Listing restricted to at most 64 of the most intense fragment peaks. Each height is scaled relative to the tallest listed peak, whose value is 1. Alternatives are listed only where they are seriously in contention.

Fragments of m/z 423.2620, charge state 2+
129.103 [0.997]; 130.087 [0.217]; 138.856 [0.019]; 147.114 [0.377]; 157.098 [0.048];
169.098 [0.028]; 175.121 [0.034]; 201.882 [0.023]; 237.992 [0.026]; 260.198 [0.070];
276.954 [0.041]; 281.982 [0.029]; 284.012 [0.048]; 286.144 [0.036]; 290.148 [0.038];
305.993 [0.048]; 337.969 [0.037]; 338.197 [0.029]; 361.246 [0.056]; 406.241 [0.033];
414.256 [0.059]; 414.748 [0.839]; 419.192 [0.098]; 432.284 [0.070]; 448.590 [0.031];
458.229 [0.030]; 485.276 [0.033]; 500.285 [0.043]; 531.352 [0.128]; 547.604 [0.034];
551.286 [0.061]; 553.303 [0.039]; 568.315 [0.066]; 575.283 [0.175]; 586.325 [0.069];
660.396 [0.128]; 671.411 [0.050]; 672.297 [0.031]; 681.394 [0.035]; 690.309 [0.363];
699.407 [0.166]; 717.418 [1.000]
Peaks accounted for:
mz,ion
147.11,y1 +K
260.20,y2 +L
361.25,y3 +T
432.28,y4 +A
531.35,y5 +V
660.40,y6 +E
717.42,y7 +G
485.28,b5
586.33,b6 +T
699.41,b7 +L
129.10,y1-H2O
130.09,y1-NH3
169.10,b2-NH3
568.32,b6-H2O
681.39,b7-H2O
671.41,a7
414.26,prec-H2O++
414.75,prec-NH3++
286.14,int GEV
Top candidate: KGEVATLK (0.99)
PTMs: none; Molecular formula: C37H68N10O12; Calculated mass: 844.5018 Da; Precursor mass error: +9.0 ppm; Matched intensity: 77%; Measured neutral mass: 844.509 Da; Order not shown by the fragments: none

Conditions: The sample originates from Homo sapiens. Fragment ions were generated by HCD.